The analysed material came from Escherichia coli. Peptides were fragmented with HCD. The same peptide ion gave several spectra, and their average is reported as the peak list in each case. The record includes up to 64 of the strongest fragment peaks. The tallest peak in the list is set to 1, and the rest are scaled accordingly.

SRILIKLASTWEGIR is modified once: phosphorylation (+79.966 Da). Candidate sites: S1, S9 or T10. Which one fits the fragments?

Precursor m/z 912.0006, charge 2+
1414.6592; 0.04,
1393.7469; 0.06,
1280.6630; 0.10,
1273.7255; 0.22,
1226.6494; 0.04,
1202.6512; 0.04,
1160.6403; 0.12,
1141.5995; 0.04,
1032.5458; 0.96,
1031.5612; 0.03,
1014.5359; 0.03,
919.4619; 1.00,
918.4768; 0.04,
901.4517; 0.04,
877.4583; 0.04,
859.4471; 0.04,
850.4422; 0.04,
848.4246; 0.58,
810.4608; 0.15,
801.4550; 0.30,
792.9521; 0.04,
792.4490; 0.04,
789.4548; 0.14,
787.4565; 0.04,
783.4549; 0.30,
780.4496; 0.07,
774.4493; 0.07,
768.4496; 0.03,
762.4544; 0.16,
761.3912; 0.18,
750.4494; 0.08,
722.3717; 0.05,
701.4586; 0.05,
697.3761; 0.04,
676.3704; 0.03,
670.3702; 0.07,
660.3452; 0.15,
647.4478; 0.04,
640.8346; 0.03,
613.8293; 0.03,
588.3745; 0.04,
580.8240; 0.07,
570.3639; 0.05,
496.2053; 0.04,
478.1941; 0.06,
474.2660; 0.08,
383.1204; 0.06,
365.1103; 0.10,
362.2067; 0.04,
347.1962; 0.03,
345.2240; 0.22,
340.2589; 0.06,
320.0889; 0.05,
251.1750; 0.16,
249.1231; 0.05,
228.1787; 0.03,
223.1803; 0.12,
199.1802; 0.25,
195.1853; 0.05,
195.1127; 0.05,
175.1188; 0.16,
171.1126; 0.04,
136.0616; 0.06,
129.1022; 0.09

Ion evidence (y7 at 848.4246, y8 at 919.4619 and y9 at 1032.5458) fits S1, not S9. Fits S1, not T10: y7 at 848.4246, y8 at 919.4619 and y9 at 1032.5458. Assigned site S1: S[Phospho]RILIKLASTWEGIR.

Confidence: high
Peak identities:
internal GI 171.1126
y1 175.1188
internal ILI 340.2589
y3 345.2240
y4 474.2660
y10(2+) 580.8240
y5 660.3452
y13(2+) 750.4494
y6 761.3912
y7 848.4246
y8-H2O 901.4517
y8 919.4619
y9-H2O 1014.5359
y9 1032.5458
y10 1160.6403
y11 1273.7255